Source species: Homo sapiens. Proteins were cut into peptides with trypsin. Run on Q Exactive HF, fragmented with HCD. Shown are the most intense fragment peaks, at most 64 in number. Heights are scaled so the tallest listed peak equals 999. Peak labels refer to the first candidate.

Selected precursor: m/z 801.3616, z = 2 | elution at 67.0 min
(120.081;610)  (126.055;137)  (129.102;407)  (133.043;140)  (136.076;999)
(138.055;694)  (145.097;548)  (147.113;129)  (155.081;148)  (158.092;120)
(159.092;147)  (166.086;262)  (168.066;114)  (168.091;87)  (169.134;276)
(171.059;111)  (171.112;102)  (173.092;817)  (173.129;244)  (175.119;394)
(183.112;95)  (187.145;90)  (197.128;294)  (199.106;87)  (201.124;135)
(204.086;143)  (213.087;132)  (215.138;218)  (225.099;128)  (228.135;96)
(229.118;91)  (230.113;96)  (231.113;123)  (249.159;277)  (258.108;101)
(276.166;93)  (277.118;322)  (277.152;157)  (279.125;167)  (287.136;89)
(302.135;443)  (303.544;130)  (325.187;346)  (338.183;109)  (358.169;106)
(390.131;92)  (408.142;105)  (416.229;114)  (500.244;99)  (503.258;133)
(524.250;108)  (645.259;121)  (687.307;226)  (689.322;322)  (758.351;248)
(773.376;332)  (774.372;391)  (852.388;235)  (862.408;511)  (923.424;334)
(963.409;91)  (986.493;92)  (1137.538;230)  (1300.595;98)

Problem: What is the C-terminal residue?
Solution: Phenylalanine (F)

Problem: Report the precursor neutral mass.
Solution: With 1.00728 as the proton mass, (m/z − 1.00728) × 2 = 1600.709 Da.

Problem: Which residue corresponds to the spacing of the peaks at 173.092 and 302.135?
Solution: Between the peaks lies a gap of 129.043, matching glutamate (E), for which the residue mass is 129.043.

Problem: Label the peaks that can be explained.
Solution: 166.086 -> y1 | 416.229 -> y3 | 503.258 -> y4 | 689.322 -> y6 | 852.388 -> y7 | 923.424 -> y8 | 1137.538 -> y10 | 1300.595 -> y11 | 173.092 -> b2 | 302.135 -> b3 | 155.081 -> b2-H2O | 145.097 -> a2 | 338.183 -> SHL internal | 390.131 -> EYD-H2O internal | 408.142 -> EYD internal | 120.081 -> imm. F | 136.076 -> imm. Y

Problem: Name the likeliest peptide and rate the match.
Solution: TAEYDVAYGESHLF (prob. 0.99)